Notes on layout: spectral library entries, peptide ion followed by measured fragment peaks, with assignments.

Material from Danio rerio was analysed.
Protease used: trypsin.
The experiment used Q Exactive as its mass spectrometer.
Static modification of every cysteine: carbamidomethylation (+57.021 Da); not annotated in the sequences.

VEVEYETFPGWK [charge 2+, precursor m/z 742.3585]
Mz 110.0716 Int 2
Mz 120.0807 Int 14 (imm(F))
Mz 129.1021 Int 8 (y1-H2O)
Mz 130.0861 Int 4 (y1-NH3)
Mz 136.0753 Int 15 (imm(Y))
Mz 147.1124 Int 6 (y1)
Mz 155.0813 Int 3 (internal PG)
Mz 159.0911 Int 11 (imm(W))
Mz 171.1117 Int 2
Mz 177.1016 Int 5
Mz 183.1120 Int 8
Mz 201.1227 Int 68 (a2)
Mz 211.1065 Int 4 (b2-H2O)
Mz 229.1176 Int 100 (b2)
Mz 243.1334 Int 2
Mz 247.1074 Int 3
Mz 265.1170 Int 5 (internal EY-CO)
Mz 279.1321 Int 2
Mz 293.1118 Int 6 (internal EY)
Mz 313.1668 Int 3
Mz 328.1858 Int 9 (b3)
Mz 333.1912 Int 8 (y2)
Mz 341.1592 Int 9 (internal PGW)
Mz 358.1603 Int 4 (internal EVE)
Mz 359.1707 Int 2
Mz 376.1486 Int 3 (internal YET-H2O)
Mz 390.2126 Int 6 (y3)
Mz 392.1798 Int 3 (internal VEY)
Mz 394.1592 Int 2 (internal YET)
Mz 457.2293 Int 3 (b4)
Mz 469.2551 Int 3 (y4-H2O)
Mz 487.2646 Int 69 (y4)
Mz 521.2259 Int 2 (internal EVEY)
Mz 634.3324 Int 9 (y5)
Mz 735.3809 Int 10 (y6)
Mz 864.4236 Int 9 (y7)
Mz 1027.4857 Int 15 (y8)
Mz 1138.5184 Int 3 (y9-H2O)
Mz 1156.5260 Int 9 (y9)
Mz 1255.5989 Int 6 (y10)
Reliability: 0.99

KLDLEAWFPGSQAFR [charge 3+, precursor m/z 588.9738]
Mz 127.0865 Int 5 (internal PG-CO)
Mz 129.1024 Int 14
Mz 130.0650 Int 23
Mz 132.1017 Int 8
Mz 136.0756 Int 31
Mz 143.1177 Int 25
Mz 155.0813 Int 12 (internal PG)
Mz 159.0915 Int 49 (imm(W))
Mz 166.0860 Int 6
Mz 171.1127 Int 8
Mz 175.1189 Int 14 (y1)
Mz 187.0865 Int 13
Mz 187.1438 Int 22
Mz 199.0705 Int 10
Mz 201.1229 Int 30 (internal LD-CO)
Mz 215.1389 Int 68
Mz 229.1180 Int 21 (internal LD)
Mz 229.1537 Int 11
Mz 233.1646 Int 28
Mz 242.1139 Int 6 (internal PGS)
Mz 244.1120 Int 6
Mz 261.1587 Int 7
Mz 262.1181 Int 6
Mz 270.1076 Int 10
Mz 279.1334 Int 9
Mz 330.1665 Int 7
Mz 358.1598 Int 10 (internal DLE)
Mz 381.6980 Int 25 (y7^2)
Mz 393.2248 Int 6 (y3)
Mz 429.1962 Int 8 (internal DLEA)
Mz 608.3133 Int 18 (y5)
Mz 665.3359 Int 51 (y6)
Mz 670.3757 Int 19 (b6)
Mz 690.8835 Int 7
Mz 744.3788 Int 6 (y7-H2O)
Mz 762.3878 Int 100 (y7)
Mz 828.4648 Int 9 (a7)
Mz 845.4102 Int 8
Mz 856.4532 Int 20 (b7)
Mz 958.4982 Int 6
Reliability: 0.99

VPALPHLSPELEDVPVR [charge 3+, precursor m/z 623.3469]
Mz 129.1020 Int 17
Mz 132.1016 Int 18
Mz 136.0753 Int 36
Mz 141.1017 Int 17 (internal PA-CO)
Mz 143.1173 Int 15
Mz 159.0910 Int 36
Mz 169.0967 Int 32 (internal PA)
Mz 169.1330 Int 26 (a2)
Mz 173.1281 Int 16 (internal LS-CO)
Mz 175.1184 Int 29 (y1)
Mz 197.1280 Int 31 (b2)
Mz 199.1071 Int 17 (internal PE-CO)
Mz 201.1228 Int 22 (internal LS)
Mz 215.1383 Int 22 (internal EL-CO)
Mz 227.1016 Int 26 (internal PE)
Mz 235.1188 Int 68 (internal PH)
Mz 243.1321 Int 18 (internal EL)
Mz 258.6499 Int 13
Mz 261.1589 Int 13
Mz 263.1384 Int 19
Mz 282.1805 Int 18 (internal PAL)
Mz 348.2014 Int 20 (internal LPH)
Mz 354.2125 Int 16 (y3-NH3)
Mz 358.7070 Int 17
Mz 371.2390 Int 61 (y3)
Mz 435.2352 Int 20 (internal PHLS)
Mz 470.3072 Int 100 (y4)
Mz 516.2909 Int 22 (internal PALPH)
Mz 585.3339 Int 52 (y5)
Mz 686.3824 Int 20
Mz 714.3749 Int 48 (y6)
Mz 716.4055 Int 20
Mz 744.4015 Int 14 (y13^2)
Mz 744.8953 Int 16
Mz 827.4604 Int 39 (y7)
Mz 942.5020 Int 13
Mz 956.5002 Int 17 (y8)
Mz 1053.5540 Int 50 (y9)
Mz 1140.5878 Int 41 (y10)
Mz 1253.6747 Int 21 (y11)
Reliability: 0.99

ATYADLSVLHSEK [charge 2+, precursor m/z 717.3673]
Mz 100.0760 Int 8
Mz 101.0714 Int 5
Mz 110.0715 Int 11 (imm(H))
Mz 120.0808 Int 12
Mz 127.0863 Int 4
Mz 129.1021 Int 11 (y1-H2O)
Mz 130.0863 Int 6 (y1-NH3)
Mz 136.0755 Int 100 (imm(Y))
Mz 145.0970 Int 12 (a2)
Mz 147.0761 Int 10
Mz 147.1127 Int 8 (y1)
Mz 155.0812 Int 5 (b2-H2O)
Mz 173.0917 Int 8 (b2)
Mz 201.1229 Int 11 (internal LS)
Mz 207.1124 Int 10 (internal YA-CO)
Mz 219.1493 Int 4
Mz 225.0977 Int 3 (internal HS)
Mz 229.1180 Int 18 (internal DL)
Mz 235.1071 Int 8 (internal YA)
Mz 237.1227 Int 8 (internal TY-CO)
Mz 260.1599 Int 5
Mz 265.1185 Int 5 (internal TY)
Mz 318.1443 Int 20 (b3-H2O)
Mz 328.1852 Int 5
Mz 336.1544 Int 5 (b3)
Mz 350.1337 Int 13 (internal YAD)
Mz 363.1863 Int 10 (y3)
Mz 437.2506 Int 3 (internal SVLH)
Mz 457.2278 Int 3
Mz 482.2364 Int 4 (y4-H2O)
Mz 500.2453 Int 18 (y4)
Mz 613.3295 Int 12 (y5)
Mz 712.3968 Int 4 (y6)
Mz 799.4276 Int 15 (y7)
Mz 902.4583 Int 4
Mz 912.5139 Int 10 (y8)
Mz 1027.5432 Int 12 (y9)
Mz 1098.5741 Int 12 (y10)
Mz 1261.6400 Int 4 (y11)
Mz 1262.6257 Int 3
Reliability: 0.99